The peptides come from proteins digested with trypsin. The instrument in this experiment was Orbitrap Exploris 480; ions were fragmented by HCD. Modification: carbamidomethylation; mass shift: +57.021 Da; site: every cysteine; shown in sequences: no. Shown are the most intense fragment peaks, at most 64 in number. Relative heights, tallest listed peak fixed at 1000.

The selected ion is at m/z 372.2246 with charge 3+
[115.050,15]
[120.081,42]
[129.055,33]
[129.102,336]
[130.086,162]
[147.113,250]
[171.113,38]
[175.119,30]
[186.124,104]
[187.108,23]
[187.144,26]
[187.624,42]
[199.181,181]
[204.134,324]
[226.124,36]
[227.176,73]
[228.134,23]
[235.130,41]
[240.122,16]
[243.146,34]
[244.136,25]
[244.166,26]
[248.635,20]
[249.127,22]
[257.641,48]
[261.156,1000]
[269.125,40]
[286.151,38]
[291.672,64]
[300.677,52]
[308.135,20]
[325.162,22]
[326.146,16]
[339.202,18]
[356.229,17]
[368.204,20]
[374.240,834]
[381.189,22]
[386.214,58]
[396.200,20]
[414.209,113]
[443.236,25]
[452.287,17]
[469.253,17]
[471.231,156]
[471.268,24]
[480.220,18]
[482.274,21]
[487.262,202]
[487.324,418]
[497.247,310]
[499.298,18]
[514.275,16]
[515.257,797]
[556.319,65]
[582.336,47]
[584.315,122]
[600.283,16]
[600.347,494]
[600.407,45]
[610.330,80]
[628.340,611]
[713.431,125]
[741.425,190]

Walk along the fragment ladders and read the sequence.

The precursor sits at m/z 372.2246 with charge 3+, so the neutral mass is 1113.652 Da.

y series, read from the C-terminus, beginning at water plus a proton (19.018):
y1 147.113: +128.095 = K
y2 204.134: +57.021 = G
y3 261.156: +57.022 = G
y4 374.240: +113.084 = L/I
y5 487.324: +113.084 = L/I
y6 600.407: +113.083 = L/I
Last y ion to whole peptide (MH+): 514.25 = a gap, left open

In the b series, reading runs from the N-terminus and begins at a proton (1.007):
b2 286.151: +285.144 = a gap (could be E + R, or V + W, in either order)
b? 414.209: +128.058 = a gap (could be Q, or A + G, in either order)
b? 515.257: +101.048 = T
b? 628.340: +113.083 = L/I
b? 741.425: +113.085 = L/I

Reading, N- to C-terminus: [285.144][128.058]TLLLGGK (unresolved stretches are given as masses). Leu and Ile weigh the same, so both are written L.

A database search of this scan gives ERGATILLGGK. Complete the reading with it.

285.144: ER, 285.144 by calculation
128.058: GA, 128.059 by calculation
Its calculated mass is 1113.651 Da, and the precursor gives 1113.652.

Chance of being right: 0.99
Fragment matches:
| m/z | ion |
|---|---|
| 261.16 | y3 |
| 374.24 | y4 |
| 515.26 | b5 |
| 628.34 | b6 |
| 600.35 | a6 |
| 487.32 | y5 |
| 129.10 | y1-H2O |
| 204.13 | y2 |
| 497.25 | b5-H2O |
| 147.11 | y1 |
| 487.26 | a5 |
| 741.43 | b7 |
| 199.18 | int IL-CO |
| 130.09 | y1-NH3 |
| 713.43 | a7 |
| 414.21 | b4 |
| 186.12 | y2-H2O |
| 610.33 | b6-H2O |
| 227.18 | int IL |
| 386.21 | a4 |
| 600.41 | y6 |
| 187.62 | y4++ |
| 269.13 | b2-NH3 |
| 286.15 | b2 |
| 171.11 | int LG |
| 243.15 | y3-H2O |
| 244.17 | y5++ |
| 228.13 | int LGG |
| 187.11 | y2-NH3 |
| 325.16 | b3-H2O |
| 249.13 | b5-H2O++ |
| 396.20 | b4-H2O |
| 356.23 | y4-H2O |
| 326.15 | b3-NH3 |
| 115.05 | int GG |